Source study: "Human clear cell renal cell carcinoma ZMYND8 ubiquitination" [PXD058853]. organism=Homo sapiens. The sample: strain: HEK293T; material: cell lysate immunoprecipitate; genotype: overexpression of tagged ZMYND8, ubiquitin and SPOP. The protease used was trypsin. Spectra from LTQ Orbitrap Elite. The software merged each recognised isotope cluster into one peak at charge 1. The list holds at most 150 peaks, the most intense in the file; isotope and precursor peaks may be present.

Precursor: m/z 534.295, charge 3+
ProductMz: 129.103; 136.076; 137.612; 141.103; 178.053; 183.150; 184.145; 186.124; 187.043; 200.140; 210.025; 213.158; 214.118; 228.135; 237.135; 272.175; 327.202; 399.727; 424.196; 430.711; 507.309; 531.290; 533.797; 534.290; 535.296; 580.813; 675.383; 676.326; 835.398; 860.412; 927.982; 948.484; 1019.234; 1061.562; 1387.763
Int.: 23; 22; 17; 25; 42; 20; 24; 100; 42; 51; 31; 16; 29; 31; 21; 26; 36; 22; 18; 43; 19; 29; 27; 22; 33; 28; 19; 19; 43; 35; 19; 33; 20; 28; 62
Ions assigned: 129.103 (y1-H2O) | 186.124 (a2) | 214.118 (b2) | 327.202 (int. VNL) | 531.290 (y9++) | 580.813 (y10++) | 835.398 (y7) | 948.484 (y8) | 1061.562 (y9) | 1387.763 (y12)
Hits:
#1 NVNLVLLC[+57.0215]SEKPSK | 90%
PTMs: carbamidomethylation on C8
Elemental formula: C69H121N19O22S
Explained intensity: 38%
Bond coverage: 5 of 13
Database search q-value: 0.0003
From protein: Zinc finger RNA-binding protein (ZFR, Q96KR1)
Taxon: Homo sapiens
Measured neutral mass: 1599.863 Da
Order not fixed by the main ion series: N1-V2, N3-L4, C8-K14